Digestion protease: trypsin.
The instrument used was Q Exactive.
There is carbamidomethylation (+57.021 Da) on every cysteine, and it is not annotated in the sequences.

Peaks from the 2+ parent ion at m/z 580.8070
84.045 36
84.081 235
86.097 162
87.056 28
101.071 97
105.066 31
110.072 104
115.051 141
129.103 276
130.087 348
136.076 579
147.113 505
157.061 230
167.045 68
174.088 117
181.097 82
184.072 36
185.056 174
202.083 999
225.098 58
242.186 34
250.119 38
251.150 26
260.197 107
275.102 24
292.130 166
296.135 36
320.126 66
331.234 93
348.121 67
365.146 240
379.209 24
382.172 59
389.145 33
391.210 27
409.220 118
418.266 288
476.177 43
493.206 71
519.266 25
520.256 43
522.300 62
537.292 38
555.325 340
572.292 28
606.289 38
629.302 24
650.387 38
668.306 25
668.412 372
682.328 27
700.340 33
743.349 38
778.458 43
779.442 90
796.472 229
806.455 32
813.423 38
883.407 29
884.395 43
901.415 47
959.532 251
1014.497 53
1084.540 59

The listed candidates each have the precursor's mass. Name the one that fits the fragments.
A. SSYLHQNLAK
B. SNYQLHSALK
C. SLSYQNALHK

Choose B, SNYQLHSALK. b and y ions with a match: 4 for A, 16 for B and 3 for C.

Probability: 0.99
Matched peaks:
147.113 → y1
260.197 → y2
331.234 → y3
418.266 → y4
555.325 → y5
668.412 → y6
796.472 → y7
959.532 → y8
537.292 → y9 2+
202.083 → b2
365.146 → b3
493.206 → b4
606.289 → b5
743.349 → b6
901.415 → b8
1014.497 → b9
129.103 → y1-H2O
130.087 → y1-NH3
242.186 → y2-H2O
778.458 → y7-H2O
779.442 → y7-NH3
184.072 → b2-H2O
185.056 → b2-NH3
348.121 → b3-NH3
476.177 → b4-NH3
883.407 → b8-H2O
884.395 → b8-NH3
174.088 → a2
572.292 → precursor-NH3 2+
225.098 → int(HS)
251.150 → int(LH)
292.130 → int(YQ)
296.135 → int(HSA)
379.209 → int(QLH)
409.220 → int(LHSA)
84.045 → imm(Q-NH3)
84.081 → imm(K-NH3)
86.097 → imm(L/I)
87.056 → imm(N)
101.071 → imm(Q)
110.072 → imm(H)
136.076 → imm(Y)